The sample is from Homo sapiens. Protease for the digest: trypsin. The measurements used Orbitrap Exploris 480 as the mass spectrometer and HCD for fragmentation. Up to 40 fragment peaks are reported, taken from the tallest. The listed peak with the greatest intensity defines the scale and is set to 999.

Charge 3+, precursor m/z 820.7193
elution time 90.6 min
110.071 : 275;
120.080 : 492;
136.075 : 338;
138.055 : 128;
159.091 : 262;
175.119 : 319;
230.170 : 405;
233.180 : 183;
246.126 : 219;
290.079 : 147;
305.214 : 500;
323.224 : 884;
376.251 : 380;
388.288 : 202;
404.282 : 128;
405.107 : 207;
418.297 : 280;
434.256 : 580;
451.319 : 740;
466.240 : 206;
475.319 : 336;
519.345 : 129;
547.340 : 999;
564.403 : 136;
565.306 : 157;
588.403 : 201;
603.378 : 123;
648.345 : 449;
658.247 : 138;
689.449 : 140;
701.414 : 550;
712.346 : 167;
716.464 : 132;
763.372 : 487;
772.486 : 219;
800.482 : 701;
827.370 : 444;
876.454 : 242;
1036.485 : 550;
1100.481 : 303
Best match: (tmtpro)-EIPGVC(cam)EN(deam)GVC(cam)IN(deam)M(ox)VGSFR
Estimated probability: 0.95
Other contenders: none
Elemental formula: C97[13C]7H167N25[15N]2O35S3
Monoisotopic mass: 2459.1456 Da
Matched intensity: 58%
Cleavages seen: 10 of 18
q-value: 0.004
Species: Homo sapiens
Neutral mass: 2459.136 Da
Order not shown by the fragments: P3-G4, C6-V10, C11-I12, G16-F18
Labelled peaks:
110.071 : 275 none;
120.080 : 492 immonium F;
136.075 : 338 none;
138.055 : 128 none;
159.091 : 262 none;
175.119 : 319 y1;
230.170 : 405 none;
233.180 : 183 none;
246.126 : 219 none;
290.079 : 147 none;
305.214 : 500 tag ion;
323.224 : 884 none;
376.251 : 380 none;
388.288 : 202 none;
404.282 : 128 none;
405.107 : 207 internal C(cam)EN(deam);
418.297 : 280 none;
434.256 : 580 b1;
451.319 : 740 none;
466.240 : 206 y4;
475.319 : 336 none;
519.345 : 129 a2;
547.340 : 999 b2;
564.403 : 136 none;
565.306 : 157 y5;
588.403 : 201 none;
603.378 : 123 none;
648.345 : 449 y6-CH4SO;
658.247 : 138 internal PGVC(cam)EN(deam);
689.449 : 140 none;
701.414 : 550 b4;
712.346 : 167 y6;
716.464 : 132 none;
763.372 : 487 y7-CH4SO;
772.486 : 219 a5;
800.482 : 701 b5;
827.370 : 444 y7;
876.454 : 242 y8-CH4SO;
1036.485 : 550 y9-CH4SO;
1100.481 : 303 y9